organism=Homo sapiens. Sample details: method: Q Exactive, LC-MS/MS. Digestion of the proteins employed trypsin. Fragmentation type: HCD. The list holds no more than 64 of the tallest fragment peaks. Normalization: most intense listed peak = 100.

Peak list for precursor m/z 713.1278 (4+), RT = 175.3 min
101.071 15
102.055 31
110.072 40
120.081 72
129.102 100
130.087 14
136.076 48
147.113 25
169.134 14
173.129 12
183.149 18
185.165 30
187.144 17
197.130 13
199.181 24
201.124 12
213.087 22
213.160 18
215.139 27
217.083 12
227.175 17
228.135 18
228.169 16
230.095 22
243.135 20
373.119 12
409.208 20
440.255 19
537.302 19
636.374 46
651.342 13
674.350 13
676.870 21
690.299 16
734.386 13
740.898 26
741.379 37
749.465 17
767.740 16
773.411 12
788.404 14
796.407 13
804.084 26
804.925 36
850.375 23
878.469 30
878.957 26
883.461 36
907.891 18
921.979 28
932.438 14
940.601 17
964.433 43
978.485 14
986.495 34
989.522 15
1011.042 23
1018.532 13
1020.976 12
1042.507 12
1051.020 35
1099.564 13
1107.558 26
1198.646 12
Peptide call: KVPDPVLEESFQQLQRTLAEEQHK
Estimated confidence: 99%
Lower-ranked matches: n/a
Formula: C125H201N35O41
Mass error: +3.6 ppm
Intensity explained: 49%
Source protein: Periplakin (PPL, O60437)
Order taken from the database: K1-V2, P3-D4, L14-H23
Fragment annotation: 101.071 immonium Q; 102.055 immonium E; 110.072 immonium H; 120.081 immonium F; 129.102 y1-H2O; 130.087 y1-NH3; 147.113 y1; 228.169 b2; 409.208 internal-VPDP; 440.255 b4; 537.302 b5; 636.374 b6; 676.870 y11²⁺; 740.898 y12²⁺; 749.465 b7; 796.407 y13-NH3²⁺; 804.084 y20³⁺; 804.925 y13²⁺; 878.469 y14²⁺; 921.979 y15²⁺; 986.495 y16²⁺; 989.522 b9-H2O; 1042.507 y17-NH3²⁺; 1051.020 y17²⁺; 1107.558 y18²⁺